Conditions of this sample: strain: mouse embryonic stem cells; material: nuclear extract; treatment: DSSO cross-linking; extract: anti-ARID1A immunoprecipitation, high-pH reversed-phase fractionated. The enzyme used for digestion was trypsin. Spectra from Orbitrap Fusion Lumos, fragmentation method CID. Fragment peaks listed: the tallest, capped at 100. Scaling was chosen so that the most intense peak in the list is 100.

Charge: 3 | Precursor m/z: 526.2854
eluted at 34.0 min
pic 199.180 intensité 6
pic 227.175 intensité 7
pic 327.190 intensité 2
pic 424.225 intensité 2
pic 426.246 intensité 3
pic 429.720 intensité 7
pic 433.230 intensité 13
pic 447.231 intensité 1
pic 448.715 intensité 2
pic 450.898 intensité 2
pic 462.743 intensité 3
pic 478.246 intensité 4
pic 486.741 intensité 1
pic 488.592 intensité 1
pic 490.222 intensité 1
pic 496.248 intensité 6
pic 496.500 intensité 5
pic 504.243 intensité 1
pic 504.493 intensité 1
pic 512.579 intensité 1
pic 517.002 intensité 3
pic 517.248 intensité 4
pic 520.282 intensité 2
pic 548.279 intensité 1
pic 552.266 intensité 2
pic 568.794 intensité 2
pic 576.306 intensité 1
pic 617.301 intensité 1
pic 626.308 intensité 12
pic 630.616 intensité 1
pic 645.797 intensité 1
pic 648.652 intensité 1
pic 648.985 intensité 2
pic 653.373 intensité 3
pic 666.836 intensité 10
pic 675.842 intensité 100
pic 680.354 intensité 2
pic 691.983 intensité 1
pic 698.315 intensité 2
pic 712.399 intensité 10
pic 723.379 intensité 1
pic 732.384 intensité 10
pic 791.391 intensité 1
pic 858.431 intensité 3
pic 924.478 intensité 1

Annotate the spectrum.
y4 426.246; y7 653.373; y7^2 327.190; y9^2 433.230; y11^2 568.794; y12^2 626.308; y13^2 675.842; y13^3 450.898; y14^2 732.384; y14^3 488.592; b2 227.175; b6 712.399; b8 924.478; b8^2 462.743; b11^2 576.306; b13^2 680.354; y9-18^2 424.225; y12-18^2 617.301; y13-18^2 666.836; y14-18^2 723.379; a2 199.180; p-18^3 520.282

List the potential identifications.
ILVDRDPDGAVAHAK, 0.99